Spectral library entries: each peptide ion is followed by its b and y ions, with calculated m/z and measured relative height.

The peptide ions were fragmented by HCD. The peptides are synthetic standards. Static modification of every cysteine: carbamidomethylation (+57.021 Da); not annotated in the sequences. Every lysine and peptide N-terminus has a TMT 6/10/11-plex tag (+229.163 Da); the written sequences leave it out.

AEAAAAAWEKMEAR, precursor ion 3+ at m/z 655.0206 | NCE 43
175.12 77 y1
246.16 100 y2
301.21 37 b1
375.20 7 y3
430.25 56 b2
432.25 11 y5++
496.77 2 y6++
501.29 55 b3
506.24 8 y4
572.32 76 b4
589.81 4 y7++
625.33 5 y8++
643.36 72 b5
660.85 3 y9++
696.37 4 y10++
714.40 53 b6
729.41 8 b10++
731.89 4 y11++
767.41 7 y12++
785.44 37 b7
794.93 3 b11++
831.93 4 y13++
859.45 5 b12++
863.50 8 y5
894.97 4 b13++
971.51 4 b8
992.54 6 y6
1100.56 5 b9
1178.62 6 y7
1249.66 4 y8
1320.69 4 y9
1391.73 5 y10
1462.77 2 y11

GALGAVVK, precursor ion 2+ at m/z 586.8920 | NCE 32
287.19 19 b1
358.23 56 b2
376.28 100 y1
471.31 48 b3
475.34 56 y2
528.33 19 b4
574.41 24 y3
599.37 43 b5
645.45 20 y4
698.44 58 b6
702.47 73 y5
797.51 45 b7
815.56 44 y6
886.59 13 y7

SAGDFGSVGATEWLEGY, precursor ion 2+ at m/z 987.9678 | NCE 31
182.08 64 y1
239.10 32 y2
368.15 17 y3
481.23 16 y4
560.29 68 b4
667.31 20 y5
707.36 33 b5
764.38 36 b6
851.41 100 b7
950.48 88 b8
1007.50 47 b9
1078.54 62 b10
1179.58 24 b11
1308.63 95 b12
1494.71 13 b13